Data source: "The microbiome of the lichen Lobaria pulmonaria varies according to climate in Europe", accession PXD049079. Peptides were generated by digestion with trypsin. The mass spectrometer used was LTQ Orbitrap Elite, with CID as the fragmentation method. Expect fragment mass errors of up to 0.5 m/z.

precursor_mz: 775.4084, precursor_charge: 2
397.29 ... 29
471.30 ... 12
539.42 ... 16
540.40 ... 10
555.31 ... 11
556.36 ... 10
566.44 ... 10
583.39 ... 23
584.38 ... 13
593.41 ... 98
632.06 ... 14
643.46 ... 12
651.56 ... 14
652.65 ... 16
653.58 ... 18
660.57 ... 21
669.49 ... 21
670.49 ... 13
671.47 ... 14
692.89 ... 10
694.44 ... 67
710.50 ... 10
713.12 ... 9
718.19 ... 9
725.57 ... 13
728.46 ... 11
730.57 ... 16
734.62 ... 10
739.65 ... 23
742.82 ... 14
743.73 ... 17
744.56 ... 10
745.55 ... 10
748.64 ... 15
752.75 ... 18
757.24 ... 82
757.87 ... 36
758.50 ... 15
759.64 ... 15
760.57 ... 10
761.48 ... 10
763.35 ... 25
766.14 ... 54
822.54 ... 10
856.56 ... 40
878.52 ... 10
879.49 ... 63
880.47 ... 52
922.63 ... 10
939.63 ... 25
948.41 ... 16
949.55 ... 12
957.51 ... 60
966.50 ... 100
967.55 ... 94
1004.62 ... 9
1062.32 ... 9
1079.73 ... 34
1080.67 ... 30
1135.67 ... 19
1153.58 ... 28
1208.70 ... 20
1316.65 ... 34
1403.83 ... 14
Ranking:
  VLEQ(deam)LSGQTPVYSK (prob. 0.98)
Formula: C69H112N16O24
Mass error: -0.8 ppm
Explained intensity: 53%
Backbone bonds with an ion: 11 of 13
Precursor neutral mass: 1548.802 Da
Residues whose order the peaks leave open: V1-L2, P10-V11
Peak annotations: 397.29 is y3, 593.41 is y5, 694.44 is y6, 822.54 is y7, 879.49 is y8, 966.50 is y9, 1079.73 is y10, 1208.70 is y11, 669.49 is y12²⁺, 471.30 is b4, 584.38 is b5, 671.47 is b6, 728.46 is b7, 856.56 is b8, 957.51 is b9, 1153.58 is b11, 1316.65 is b12, 1403.83 is b13, 566.44 is b5-H2O, 710.50 is b7-H2O, 939.63 is b9-H2O, 1135.67 is b11-H2O, 643.46 is a6, 766.14 is parent-H2O²⁺, 1080.67 is y10 M+1